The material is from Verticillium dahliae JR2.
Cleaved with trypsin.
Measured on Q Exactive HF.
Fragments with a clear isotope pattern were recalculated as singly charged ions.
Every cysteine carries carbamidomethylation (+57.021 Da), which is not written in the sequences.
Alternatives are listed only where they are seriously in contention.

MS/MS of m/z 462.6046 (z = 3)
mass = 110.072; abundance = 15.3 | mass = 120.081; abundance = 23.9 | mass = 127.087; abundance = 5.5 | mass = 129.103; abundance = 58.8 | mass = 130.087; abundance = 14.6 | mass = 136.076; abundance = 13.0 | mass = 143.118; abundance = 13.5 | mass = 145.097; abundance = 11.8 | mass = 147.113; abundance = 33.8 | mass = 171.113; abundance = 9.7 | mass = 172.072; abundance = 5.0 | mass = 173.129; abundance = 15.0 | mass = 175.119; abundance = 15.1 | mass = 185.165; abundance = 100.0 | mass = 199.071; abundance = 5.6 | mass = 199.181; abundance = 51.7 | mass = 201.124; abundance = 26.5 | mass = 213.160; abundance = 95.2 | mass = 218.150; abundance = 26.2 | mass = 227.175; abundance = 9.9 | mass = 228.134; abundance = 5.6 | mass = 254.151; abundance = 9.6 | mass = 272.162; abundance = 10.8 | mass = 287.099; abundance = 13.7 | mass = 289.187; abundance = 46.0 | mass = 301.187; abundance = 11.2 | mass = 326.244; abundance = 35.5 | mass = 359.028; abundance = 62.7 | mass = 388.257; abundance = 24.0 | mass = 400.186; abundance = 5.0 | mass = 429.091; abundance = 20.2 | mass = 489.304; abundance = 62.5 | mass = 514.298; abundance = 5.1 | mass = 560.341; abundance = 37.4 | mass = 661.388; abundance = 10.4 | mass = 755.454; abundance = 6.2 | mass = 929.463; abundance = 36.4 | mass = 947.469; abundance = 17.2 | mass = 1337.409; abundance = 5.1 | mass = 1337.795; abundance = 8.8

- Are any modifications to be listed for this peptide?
  The answer is no.

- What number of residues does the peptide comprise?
  Residues: 15.

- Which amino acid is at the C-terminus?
  Lysine [K].

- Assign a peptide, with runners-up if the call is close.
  {"IVIIGGGDTATVAAK": "high"}

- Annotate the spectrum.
  - 129.10: y1-18
- 130.09: y1-17
- 143.12: internal IG-28
- 145.10: y3^2
- 147.11: y1
- 171.11: internal IG
- 172.07: internal GGG
- 185.17: a2
- 199.18: internal II-28
- 201.12: y2-17
- 213.16: b2
- 218.15: y2
- 227.18: internal II
- 228.13: internal IGG
- 272.16: y3-17
- 287.10: internal GGGD
- 289.19: y3
- 326.24: b3
- 388.26: y4
- 489.30: y5
- 560.34: y6
- 661.39: y7
- 929.46: y11-18

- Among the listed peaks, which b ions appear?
  b2 and b3.

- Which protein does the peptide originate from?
  Phosphoglycerate kinase (BJF96_g5178, A0AA44WH10), residues 368 to 382 (not unique: other genes encoding it, 1).

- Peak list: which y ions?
  y1, y2, y3, y4, y5, y6 and y7.